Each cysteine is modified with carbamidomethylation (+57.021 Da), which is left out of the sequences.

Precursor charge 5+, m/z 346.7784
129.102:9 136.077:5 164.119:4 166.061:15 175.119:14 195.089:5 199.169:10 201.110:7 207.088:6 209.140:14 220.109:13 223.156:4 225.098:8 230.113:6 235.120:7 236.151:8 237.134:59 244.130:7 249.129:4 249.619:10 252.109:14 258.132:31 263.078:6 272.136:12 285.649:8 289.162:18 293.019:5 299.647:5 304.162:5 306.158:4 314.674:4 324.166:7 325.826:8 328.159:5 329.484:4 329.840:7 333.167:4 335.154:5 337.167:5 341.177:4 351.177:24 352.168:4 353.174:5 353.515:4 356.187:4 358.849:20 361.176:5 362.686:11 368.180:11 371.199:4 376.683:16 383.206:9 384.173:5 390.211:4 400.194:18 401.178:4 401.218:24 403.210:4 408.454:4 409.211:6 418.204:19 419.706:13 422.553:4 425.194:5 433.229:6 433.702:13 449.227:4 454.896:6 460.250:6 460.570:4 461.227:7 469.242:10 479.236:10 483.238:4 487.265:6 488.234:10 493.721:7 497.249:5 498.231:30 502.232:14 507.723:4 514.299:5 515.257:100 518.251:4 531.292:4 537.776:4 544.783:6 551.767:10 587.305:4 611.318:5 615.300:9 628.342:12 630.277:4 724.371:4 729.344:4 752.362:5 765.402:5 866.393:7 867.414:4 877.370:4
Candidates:
1) VHNPGHSHVHLPERN	0.99
PTMs: none; Calculated mass: 1728.8557 Da; Mass error: -0.0 ppm; Intensity explained: 55%; Backbone bonds with an ion: 11 of 14; Taxon: Homo sapiens; Residues the ladder does not order: V1-H2, P4-G5, R14-N15
Assigned peaks: 195.089 -> internal GH; 207.088 -> internal HS-H2O; 209.140 -> a2; 225.098 -> internal HS; 237.134 -> b2; 249.129 -> y4-H2O^2+; 249.619 -> y4-NH3^2+; 252.109 -> internal HN; 258.132 -> y4^2+; 272.136 -> y2-NH3; 289.162 -> y2; 306.158 -> y5-NH3^2+; 314.674 -> y5^2+; 324.166 -> internal SHV; 333.167 -> b3-H2O; 351.177 -> b3; 368.180 -> b10^3+; 383.206 -> y6^2+; 400.194 -> y3-H2O; 401.178 -> y3-NH3; 409.211 -> y10^3+; 418.204 -> y3; 425.194 -> b8-NH3^2+; 433.702 -> b8^2+; 460.570 -> y12^3+; 461.227 -> internal HSHV; 483.238 -> b9^2+; 497.249 -> y4-H2O; 498.231 -> y4-NH3; 515.257 -> y4; 544.783 -> y9^2+; 551.767 -> b10^2+; 611.318 -> y5-NH3; 615.300 -> internal PGHSHV; 628.342 -> y5; 729.344 -> b7; 765.402 -> y6; 866.393 -> b8

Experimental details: The sample is from Homo sapiens. For these spectra the fragmentation method was HCD.